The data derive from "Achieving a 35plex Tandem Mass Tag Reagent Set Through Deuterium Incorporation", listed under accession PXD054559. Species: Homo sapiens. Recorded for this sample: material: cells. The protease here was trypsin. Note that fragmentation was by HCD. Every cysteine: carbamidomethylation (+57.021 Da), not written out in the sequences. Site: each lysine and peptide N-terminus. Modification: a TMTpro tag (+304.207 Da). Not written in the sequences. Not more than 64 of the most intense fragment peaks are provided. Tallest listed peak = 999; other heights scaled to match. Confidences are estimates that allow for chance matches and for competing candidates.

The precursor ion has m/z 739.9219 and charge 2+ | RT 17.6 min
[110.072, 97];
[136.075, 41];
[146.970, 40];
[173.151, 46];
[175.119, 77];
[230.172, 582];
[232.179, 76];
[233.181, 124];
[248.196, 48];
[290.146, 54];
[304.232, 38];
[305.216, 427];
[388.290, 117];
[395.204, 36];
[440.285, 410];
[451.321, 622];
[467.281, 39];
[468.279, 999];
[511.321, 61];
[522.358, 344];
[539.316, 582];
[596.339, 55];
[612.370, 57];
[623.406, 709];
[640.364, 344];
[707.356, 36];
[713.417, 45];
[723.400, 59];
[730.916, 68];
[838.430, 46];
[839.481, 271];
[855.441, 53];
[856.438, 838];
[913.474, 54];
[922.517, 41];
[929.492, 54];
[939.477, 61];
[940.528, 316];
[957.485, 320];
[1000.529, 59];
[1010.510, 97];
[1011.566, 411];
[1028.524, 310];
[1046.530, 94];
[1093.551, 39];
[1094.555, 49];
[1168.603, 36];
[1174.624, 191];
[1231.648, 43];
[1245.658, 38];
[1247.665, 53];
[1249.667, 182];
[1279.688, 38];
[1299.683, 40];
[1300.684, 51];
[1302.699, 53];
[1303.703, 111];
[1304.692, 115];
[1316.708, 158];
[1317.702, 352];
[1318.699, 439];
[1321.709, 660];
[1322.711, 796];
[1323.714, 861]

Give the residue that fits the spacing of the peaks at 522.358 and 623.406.
A gap of 101.048 fits threonine (T), residue mass 101.048.

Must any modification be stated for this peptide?
No, none to report.

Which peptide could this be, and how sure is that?
#1 YATTDTAK (high, 99%)

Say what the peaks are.
b1 468.279; b5 856.438; y3 623.406; y1 451.321; b2 539.316; cleaved tag 305.216; y7 1011.566; a1 440.285; y2 522.358; b3 640.364; b6 957.485; y6 940.528; b7 1028.524; y5 839.481; b7-H2O 1010.510; parent-H2O^2+ 730.916; b6-H2O 939.477; a2 511.321; b4-H2O 723.400; a7 1000.529; a3 612.370; a6 929.492; b5-H2O 838.430; y6-H2O 922.517; imm(Y) 136.075

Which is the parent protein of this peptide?
CWF19-like protein 2 (CWF19L2, Q2TBE0), residues 318 to 325.